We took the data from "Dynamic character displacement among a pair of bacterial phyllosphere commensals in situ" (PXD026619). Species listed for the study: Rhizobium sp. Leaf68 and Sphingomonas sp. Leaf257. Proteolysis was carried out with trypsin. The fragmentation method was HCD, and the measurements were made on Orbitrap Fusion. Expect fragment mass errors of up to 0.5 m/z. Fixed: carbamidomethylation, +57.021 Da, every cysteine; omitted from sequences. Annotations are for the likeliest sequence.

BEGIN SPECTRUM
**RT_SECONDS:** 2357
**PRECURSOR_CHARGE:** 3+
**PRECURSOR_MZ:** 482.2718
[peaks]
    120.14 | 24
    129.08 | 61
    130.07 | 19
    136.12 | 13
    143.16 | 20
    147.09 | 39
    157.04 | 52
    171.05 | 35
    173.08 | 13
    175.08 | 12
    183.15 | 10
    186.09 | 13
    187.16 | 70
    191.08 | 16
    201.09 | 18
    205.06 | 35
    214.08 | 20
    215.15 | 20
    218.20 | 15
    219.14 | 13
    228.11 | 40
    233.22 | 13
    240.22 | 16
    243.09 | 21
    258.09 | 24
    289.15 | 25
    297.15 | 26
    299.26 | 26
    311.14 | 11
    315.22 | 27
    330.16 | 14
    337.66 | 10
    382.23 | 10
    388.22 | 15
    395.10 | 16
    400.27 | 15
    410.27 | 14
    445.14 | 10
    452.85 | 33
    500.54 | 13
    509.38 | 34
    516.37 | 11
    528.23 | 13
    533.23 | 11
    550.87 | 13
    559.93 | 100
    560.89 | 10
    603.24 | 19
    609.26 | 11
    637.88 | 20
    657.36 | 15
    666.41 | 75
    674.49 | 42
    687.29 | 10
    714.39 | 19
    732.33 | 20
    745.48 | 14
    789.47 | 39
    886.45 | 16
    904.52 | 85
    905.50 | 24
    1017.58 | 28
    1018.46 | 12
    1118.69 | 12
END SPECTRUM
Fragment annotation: {"y1 +K": 147.09, "y2 +A": 218.20, "y3 +A": 289.15, "y4 +V": 388.22, "y5 +K": 516.37, "y7 +GT": 674.49, "y7²⁺": 337.66, "y8 +D": 789.47, "y8²⁺": 395.10, "y9 +D": 904.52, "y9²⁺": 452.85, "y10 +L": 1017.58, "y10²⁺": 509.38, "y11 +T": 1118.69, "y11²⁺": 559.93, "y12²⁺ +V": 609.26, "y13²⁺ +G": 637.88, "y14²⁺ +G": 666.41, "b2 +IG": 171.05, "b3 +G": 228.11, "y1-H2O": 129.08, "y2-NH3": 201.09, "y9-H2O": 886.45, "b5-H2O": 410.27, "a2": 143.16, "a4": 299.26, "a5": 400.27, "y7-NH3 or y14-H2O²⁺": 657.36, "y9 iso1": 905.50, "y10 iso1": 1018.46}
Proposed peptide: IGGVTLDDGTKVAAK
Match confidence: 0.99
Modified residues: none
Monoisotopic mass: 1443.7933 Da
Backbone bonds with an ion: 13 of 14
Neutral mass: 1443.794 Da
Order taken from the database: G9-T10